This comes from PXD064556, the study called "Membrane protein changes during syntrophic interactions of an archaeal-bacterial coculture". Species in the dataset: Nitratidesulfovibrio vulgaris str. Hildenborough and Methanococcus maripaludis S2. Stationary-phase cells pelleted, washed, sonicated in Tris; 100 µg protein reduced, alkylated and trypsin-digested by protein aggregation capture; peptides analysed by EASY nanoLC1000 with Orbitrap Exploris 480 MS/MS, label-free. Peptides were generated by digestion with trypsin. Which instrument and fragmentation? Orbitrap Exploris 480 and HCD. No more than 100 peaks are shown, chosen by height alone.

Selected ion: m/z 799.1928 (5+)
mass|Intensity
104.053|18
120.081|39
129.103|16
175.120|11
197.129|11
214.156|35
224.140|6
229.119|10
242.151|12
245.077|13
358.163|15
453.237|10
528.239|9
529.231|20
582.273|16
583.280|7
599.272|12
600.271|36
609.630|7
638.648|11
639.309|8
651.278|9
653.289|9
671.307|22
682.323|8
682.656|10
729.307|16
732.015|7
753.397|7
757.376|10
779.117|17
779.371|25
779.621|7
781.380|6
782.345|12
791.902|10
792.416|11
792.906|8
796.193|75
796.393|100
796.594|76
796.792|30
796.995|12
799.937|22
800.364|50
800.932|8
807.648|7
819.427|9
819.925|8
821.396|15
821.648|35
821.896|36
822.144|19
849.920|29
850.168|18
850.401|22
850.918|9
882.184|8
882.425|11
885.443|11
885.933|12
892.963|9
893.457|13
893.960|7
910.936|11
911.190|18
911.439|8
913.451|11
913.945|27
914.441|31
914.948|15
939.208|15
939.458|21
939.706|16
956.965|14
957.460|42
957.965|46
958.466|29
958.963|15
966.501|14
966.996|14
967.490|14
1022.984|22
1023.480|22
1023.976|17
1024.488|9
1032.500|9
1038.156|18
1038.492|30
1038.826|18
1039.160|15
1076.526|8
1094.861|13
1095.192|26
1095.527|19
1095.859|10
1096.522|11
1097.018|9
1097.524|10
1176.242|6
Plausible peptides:
1) QILDELGIGGERLEMFFMSGADAGKFTEAVKEMTDR 0.90
PTMs: none; Mass error: +2.8 ppm; Cleavages seen: 7 of 35; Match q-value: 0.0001; Source protein: F420-non-reducing hydrogenase vhu iron-sulfur subunit D (vhuD, Q6LWL3); Protein positions: 88-123
Explained peaks:
- y1, 175.12
- y5, 651.28
- y6, 779.37
- y14^2+, 791.90
- y17^2+, 913.45
- y18^2+, 956.97
- b2, 242.15
- b2-H2O, 224.14
- b4-NH3, 453.24
- b5-NH3, 582.27
- b14-H2O^2+, 753.40
- b15-NH3^2+, 819.43
- b16-NH3^2+, 892.96
- a2, 214.16
- int(LDE), 358.16
- immonium M, 104.05
- immonium F, 120.08
- b5-NH3 13C, 583.28
- b15-NH3^2+ 13C, 819.93
- b16-NH3^2+ 13C, 893.46
- b16-NH3^2+ 13C2, 893.96